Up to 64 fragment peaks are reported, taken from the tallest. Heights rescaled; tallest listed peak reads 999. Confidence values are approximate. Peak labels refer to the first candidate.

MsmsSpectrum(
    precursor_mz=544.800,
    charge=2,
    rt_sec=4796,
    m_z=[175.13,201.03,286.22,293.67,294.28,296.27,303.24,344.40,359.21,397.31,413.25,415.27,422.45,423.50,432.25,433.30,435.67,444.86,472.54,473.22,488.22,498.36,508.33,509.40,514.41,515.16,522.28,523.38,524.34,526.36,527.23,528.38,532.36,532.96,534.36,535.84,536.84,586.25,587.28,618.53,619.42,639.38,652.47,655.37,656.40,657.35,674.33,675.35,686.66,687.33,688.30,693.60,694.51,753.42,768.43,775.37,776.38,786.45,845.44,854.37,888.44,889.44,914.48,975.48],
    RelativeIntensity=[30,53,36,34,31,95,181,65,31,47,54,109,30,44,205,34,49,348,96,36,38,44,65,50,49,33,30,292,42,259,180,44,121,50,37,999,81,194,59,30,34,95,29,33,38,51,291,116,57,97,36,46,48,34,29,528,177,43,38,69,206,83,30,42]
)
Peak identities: 175.13 = y1 +R | 303.24 = y2 +Q | 432.25 = y3 +E | 674.33 = y5 +EL | 775.37 = y6 +T | 888.44 = y7 +I | 444.86 = y7^2 | 975.48 = y8 +S | 488.22 = y8^2 | 201.03 = b2 +LS | 415.27 = b4 +IT | 786.45 = b7 +ELE | 914.48 = b8 +Q | 656.40 = y5-H2O | 296.27 = b3-H2O | 397.31 = b4-H2O | 526.36 = b5-H2O | 639.38 = b6-H2O | 768.43 = b7-H2O | 535.84 = p-H2O^2 | 433.30 = y3 iso1 | 675.35 = y5 iso1 | 776.38 = y6 iso1 | 889.44 = y7 iso1
Best match: LSITELEQR
Est. probability: 99%
Elemental formula: C46H81N13O17
Backbone bonds with an ion: 7 of 8
Source protein: fatty acid amide hydrolase (A0A8W8MS98)
Protein's organism: Magallana gigas
Observed mass: 1087.585 Da
Residues whose order the peaks leave open: E5-L6

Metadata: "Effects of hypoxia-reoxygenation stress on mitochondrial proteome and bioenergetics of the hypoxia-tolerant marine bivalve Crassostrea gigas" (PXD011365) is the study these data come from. Origin (species): Magallana gigas. The sample: material: gill mitochondria; extract: phosphoprotein-enriched mitochondrial proteins. Cleavage enzyme: trypsin. The method of fragmentation was CID. The fragment scans are low resolution (about ±0.5 m/z).